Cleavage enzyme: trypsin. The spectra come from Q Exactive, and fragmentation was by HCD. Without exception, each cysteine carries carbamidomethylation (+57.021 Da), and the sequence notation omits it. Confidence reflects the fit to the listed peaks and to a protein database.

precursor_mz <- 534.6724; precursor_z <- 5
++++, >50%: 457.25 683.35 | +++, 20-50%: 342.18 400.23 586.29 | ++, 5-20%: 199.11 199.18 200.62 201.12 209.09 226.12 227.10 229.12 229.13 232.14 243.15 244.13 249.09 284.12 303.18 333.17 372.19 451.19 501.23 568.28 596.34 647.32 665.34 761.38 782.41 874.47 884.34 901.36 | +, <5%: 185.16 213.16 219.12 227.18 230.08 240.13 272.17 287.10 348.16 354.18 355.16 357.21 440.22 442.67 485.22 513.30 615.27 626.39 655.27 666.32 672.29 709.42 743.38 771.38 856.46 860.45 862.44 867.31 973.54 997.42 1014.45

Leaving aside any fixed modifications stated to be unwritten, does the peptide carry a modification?
The answer is yes: oxidation on M17.

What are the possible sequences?
  NKEENGNDLIDKIGVTM(ox)VPEGPAGR (prob. 99%)

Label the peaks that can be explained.
232.14: y2
303.18: y3
400.23: y4
200.62: y4++
457.25: y5
229.13: y5++
586.29: y6
683.35: y7
342.18: y7++
782.41: y8
243.15: b2
372.19: b3
501.23: b4
615.27: b5
672.29: b6
901.36: b8
451.19: b8++
1014.45: b9
440.22: y5-NH3
568.28: y6-H2O
665.34: y7-H2O
666.32: y7-NH3
333.17: y7-H2O++
226.12: b2-NH3
354.18: b3-H2O
355.16: b3-NH3
655.27: b6-NH3
884.34: b8-NH3
442.67: b8-NH3++
997.42: b9-NH3
199.11: int PE-CO
199.18: int LI-CO
201.12: int VT
209.09: int PE-H2O
227.10: int PE
227.18: int LI
229.12: int DL
230.08: int ND
244.13: int DK
249.09: int TM(ox)
284.12: int PEG
287.10: int GND
348.16: int VTM(ox)
357.21: int IDK

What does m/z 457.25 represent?
The peak at m/z 457.25 belongs to y5, i.e. the last 5 residues (GPAGR), charge 1+.

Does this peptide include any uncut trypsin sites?
The number of missed sites is 2: after K2 and K12.

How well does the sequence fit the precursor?
Theory gives m/z 534.6698; the error is then +4.9 ppm.